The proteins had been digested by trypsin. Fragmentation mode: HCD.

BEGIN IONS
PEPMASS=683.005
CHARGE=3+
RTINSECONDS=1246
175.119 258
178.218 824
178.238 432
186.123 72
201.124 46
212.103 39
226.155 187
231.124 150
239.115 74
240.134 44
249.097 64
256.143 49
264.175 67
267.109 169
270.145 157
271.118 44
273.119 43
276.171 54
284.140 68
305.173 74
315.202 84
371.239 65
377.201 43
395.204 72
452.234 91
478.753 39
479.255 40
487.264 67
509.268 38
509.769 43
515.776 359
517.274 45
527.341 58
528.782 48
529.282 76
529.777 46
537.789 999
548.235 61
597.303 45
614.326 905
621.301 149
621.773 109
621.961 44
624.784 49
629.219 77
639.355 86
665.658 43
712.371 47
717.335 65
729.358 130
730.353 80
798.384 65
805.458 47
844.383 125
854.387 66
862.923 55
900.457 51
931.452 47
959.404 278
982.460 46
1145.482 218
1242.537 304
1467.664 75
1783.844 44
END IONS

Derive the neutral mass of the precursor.
Applying (m/z − 1.00728) × 3 yields 2045.993 Da.

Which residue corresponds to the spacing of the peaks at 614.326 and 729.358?
The spacing comes out at 115.032. That corresponds to aspartate (D), residue mass 115.027.

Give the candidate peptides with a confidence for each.
GKHEKPKPWDDDPNIDR 99%

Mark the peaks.
y1 +R (175.119), y4 +NID (517.274), y5 +P (614.326), y6 +D (729.358), y7 +D (844.383), y8 +D (959.404), y9 +W (1145.482), y10 +P (1242.537), y10++ (621.773), y12 +PK (1467.664), y13++ +K (798.384), y14++ +E (862.923), y15++ +H (931.452), y15+++ (621.301), b2 +GK (186.123), b4 +HE (452.234), b7 +KPK (805.458), b12++ (717.335), y2-NH3 (273.119), y5-NH3 (597.303), y14-NH3++ (854.387), b3-H2O (305.173), int KHE (395.204), int PWDDD (629.219)